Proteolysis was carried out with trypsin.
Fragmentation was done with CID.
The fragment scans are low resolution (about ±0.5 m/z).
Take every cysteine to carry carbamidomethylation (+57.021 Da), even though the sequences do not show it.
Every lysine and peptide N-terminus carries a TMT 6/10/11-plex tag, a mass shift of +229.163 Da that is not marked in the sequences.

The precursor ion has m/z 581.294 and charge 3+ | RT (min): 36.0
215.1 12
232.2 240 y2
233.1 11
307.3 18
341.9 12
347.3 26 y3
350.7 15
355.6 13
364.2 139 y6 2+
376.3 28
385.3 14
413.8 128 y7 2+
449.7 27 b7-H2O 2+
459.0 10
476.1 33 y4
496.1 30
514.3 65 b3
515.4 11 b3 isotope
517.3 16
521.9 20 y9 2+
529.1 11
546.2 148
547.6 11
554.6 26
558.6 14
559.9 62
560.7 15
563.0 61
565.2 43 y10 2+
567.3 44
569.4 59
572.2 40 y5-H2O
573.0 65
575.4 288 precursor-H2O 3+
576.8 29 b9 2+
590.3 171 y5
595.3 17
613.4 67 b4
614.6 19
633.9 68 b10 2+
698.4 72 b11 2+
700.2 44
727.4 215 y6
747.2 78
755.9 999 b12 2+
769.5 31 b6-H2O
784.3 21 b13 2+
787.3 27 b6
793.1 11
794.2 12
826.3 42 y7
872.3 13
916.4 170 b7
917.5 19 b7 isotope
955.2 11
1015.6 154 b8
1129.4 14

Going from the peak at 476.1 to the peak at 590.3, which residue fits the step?
Gap: 114.2 | Match: asparagine (N) | Residue mass: 114.0

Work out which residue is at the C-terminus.
Arginine [R].

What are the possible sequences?
1. NGLVSSEVHNEDGR [99%]

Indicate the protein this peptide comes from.
Transmembrane protein 106B (Tmem106b, Q80X71), residues 29 to 42.

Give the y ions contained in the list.
y2, y3, y4, y5, y6, y7, y9 and y10.

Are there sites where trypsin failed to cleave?
The peptide contains none.

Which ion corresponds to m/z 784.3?
The ion observed at m/z 784.3 is b13 2+. It represents the first 13 residues (NGLVSSEVHNEDG), charge 2+.